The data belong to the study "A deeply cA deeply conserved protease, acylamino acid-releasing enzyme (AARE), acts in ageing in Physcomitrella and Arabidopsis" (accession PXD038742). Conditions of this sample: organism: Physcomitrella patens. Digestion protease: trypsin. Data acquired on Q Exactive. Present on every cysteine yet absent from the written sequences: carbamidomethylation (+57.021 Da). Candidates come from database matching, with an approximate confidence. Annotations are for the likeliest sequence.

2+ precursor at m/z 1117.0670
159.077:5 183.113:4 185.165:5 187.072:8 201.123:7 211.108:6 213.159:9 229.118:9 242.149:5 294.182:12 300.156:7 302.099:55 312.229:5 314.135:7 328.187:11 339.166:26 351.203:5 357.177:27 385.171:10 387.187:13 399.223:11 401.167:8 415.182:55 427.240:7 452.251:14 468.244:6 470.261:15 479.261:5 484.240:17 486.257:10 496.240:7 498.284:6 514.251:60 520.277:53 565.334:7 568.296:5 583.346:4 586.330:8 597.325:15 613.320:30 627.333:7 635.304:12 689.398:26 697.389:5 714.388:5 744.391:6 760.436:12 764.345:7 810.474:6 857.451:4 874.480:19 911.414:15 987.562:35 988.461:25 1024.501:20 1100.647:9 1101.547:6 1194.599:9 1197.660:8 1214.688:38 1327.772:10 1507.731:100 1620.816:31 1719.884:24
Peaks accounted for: 294.182 -> y2, 520.277 -> y4, 635.304 -> y5, 764.345 -> y6, 911.414 -> y7, 1024.501 -> y8, 1194.599 -> y10, 1507.731 -> y13, 1620.816 -> y14, 1719.884 -> y15, 187.072 -> b2, 302.099 -> b3, 415.182 -> b4, 514.251 -> b5, 613.320 -> b6, 496.240 -> b5-18, 159.077 -> a2, 387.187 -> a4, 486.257 -> a5, 185.165 -> int(LV-28), 201.123 -> int(DL-28), 213.159 -> int(LV), 229.118 -> int(DL), 300.156 -> int(ADL), 312.229 -> int(LVV), 314.135 -> int(PTD), 328.187 -> int(DLV), 385.171 -> int(PTDA), 399.223 -> int(ADLV), 484.240 -> int(PTDAV), 597.325 -> int(PTDAVL)
Best hit: DADLVVLPTDAVLFEDPEFK
Match probability: 99%
Molecular formula: C103H157N21O34
Theoretical neutral mass: 2232.1202 Da
Error: -0.3 ppm
Bonds covered: 13 of 19
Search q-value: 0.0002
Measured neutral mass: 2232.119 Da
Order not fixed by the main ion series: D1-A2, P8-D10, A11-V12, P17-E18, F19-K20